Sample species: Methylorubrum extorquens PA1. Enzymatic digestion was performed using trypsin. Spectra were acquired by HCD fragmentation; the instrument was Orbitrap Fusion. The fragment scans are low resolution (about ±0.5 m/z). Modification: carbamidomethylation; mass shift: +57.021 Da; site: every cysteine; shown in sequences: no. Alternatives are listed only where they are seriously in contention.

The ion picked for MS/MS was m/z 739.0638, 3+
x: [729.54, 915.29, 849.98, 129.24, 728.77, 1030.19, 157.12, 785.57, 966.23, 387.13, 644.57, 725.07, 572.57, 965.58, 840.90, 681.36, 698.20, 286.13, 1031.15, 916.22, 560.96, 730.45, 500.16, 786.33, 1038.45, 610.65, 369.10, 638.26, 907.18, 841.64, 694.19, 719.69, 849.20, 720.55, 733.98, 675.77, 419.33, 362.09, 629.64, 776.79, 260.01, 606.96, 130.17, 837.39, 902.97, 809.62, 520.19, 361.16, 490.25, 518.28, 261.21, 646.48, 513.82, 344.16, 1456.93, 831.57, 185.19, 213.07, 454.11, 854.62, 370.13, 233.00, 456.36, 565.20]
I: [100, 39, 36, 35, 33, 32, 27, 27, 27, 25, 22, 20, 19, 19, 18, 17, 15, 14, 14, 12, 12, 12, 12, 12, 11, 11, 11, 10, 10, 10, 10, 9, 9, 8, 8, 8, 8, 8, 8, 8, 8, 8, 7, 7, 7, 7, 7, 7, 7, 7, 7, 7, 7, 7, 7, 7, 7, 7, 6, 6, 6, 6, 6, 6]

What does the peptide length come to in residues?
20 residues long.

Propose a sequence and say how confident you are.
(+43.01)-IETMQIPTDKIRDVIGTGGK, probable, 90%

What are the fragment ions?
362.09 is y4, 419.33 is y5, 572.57 is y11++, 454.11 is y13+++, 1456.93 is y14, 728.77 is y14++, 785.57 is y15++, 849.98 is y16++, 915.29 is y17++, 610.65 is y17+++, 965.58 is y18++, 1030.19 is y19++, 157.12 is b1, 286.13 is b2, 387.13 is b3, 518.28 is b4, 344.16 is y4-H2O, 369.10 is b3-H2O, 500.16 is b4-H2O, 490.25 is a4, 129.24 is a1 or y1-H2O